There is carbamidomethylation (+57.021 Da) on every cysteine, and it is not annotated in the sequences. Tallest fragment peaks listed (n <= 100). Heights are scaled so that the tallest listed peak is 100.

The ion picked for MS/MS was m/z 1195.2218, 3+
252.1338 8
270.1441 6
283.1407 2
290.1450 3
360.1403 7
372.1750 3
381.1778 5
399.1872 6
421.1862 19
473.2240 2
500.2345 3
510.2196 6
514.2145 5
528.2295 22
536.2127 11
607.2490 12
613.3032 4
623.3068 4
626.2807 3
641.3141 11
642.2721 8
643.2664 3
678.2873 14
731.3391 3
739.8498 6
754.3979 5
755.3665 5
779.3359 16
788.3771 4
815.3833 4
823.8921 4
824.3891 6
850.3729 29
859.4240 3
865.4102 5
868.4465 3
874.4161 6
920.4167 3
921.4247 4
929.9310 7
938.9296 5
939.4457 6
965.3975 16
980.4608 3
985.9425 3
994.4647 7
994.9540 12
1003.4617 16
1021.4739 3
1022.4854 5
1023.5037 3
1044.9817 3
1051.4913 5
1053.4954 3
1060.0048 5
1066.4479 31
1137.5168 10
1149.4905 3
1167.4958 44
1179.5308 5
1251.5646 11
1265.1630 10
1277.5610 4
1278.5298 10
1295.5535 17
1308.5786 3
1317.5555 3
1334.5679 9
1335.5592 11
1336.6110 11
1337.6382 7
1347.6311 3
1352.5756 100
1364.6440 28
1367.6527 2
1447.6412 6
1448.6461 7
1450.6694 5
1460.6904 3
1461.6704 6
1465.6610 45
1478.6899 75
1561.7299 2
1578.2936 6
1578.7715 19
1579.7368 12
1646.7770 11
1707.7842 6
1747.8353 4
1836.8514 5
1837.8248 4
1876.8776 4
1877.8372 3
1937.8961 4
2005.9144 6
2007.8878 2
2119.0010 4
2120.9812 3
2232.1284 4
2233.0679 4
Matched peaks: 1352.5756 [y13], 1478.6899 [b14], 1465.6610 [y14], 1167.4958 [y11], 1066.4479 [y10], 850.3729 [y8], 1364.6440 [b13], 528.2295 [PATEE internal], 421.1862 [y3], 1295.5535 [y12], 779.3359 [y7], 1003.4617 [b19 2+], 965.3975 [y9], 678.2873 [y6], 607.2490 [y5], 994.9540 [b19-NH3 2+], 1335.5592 [y13-NH3], 536.2127 [y4], 1251.5646 [b12], 641.3141 [PATEEI internal], 1646.7770 [b16], 1278.5298 [y12-NH3], 1137.5168 [b11], 1334.5679 [y13-H2O], 252.1338 [PAT-H2O internal], 360.1403 [TEE internal], 929.9310 [b18-H2O 2+], 1448.6461 [y14-NH3], 994.4647 [b19-H2O 2+], 270.1441 [PAT internal], 824.3891 [b16 2+ M+1], 739.8498 [b14 2+], 399.1872 [PATE internal], 1461.6704 [b14-NH3], 1707.7842 [y16], 1447.6412 [y14-H2O], 874.4161 [b17 2+], 2005.9144 [b19], 865.4102 [b17-H2O 2+], 1022.4854 [b10], 1051.4913 [b20-NH3 2+], 1060.0048 [b20 2+], 1836.8514 [y17], 938.9296 [b18 2+], 1277.5610 [y12-H2O], 823.8921 [b16 2+], 788.3771 [b15 2+], 2119.0010 [b20], 1747.8353 [b17], 1937.8961 [y18], 815.3833 [b16-NH3 2+], 1876.8776 [b18], 290.1450 [y2], 731.3391 [b14-NH3 2+], 859.4240 [b9], 1149.4905 [y11-H2O], 1044.9817 [y20-NH3 2+], 1347.6311 [b13-NH3], 1053.4954 [y20 2+], 372.1750 [EEI internal], 626.2807 [b12 2+], 1460.6904 [b14-H2O], 473.2240 [TEEI internal], 1561.7299 [y15-NH3], 283.1407 [NPA internal], 1367.6527 [b26 2+]
Possible sequences:
1. LGESATGSRYDNINPATEEILGQTTDATAADMDR [99%]
Molecular formula: C146H235N43O60S; Theoretical neutral mass: 3582.6380 Da; Cleavages seen: 24 of 33; Source protein: Aldehyde dehydrogenase (FRAAL0315, Q0RTV7); Position in protein: 22-55

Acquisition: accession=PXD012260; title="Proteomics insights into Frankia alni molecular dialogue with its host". The specimen is from Frankia alni ACN14a. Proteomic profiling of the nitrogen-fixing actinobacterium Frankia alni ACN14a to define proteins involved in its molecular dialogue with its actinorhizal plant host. Experimental condition: strain: ACN14a. Digestion: trypsin. Spectra from Q Exactive.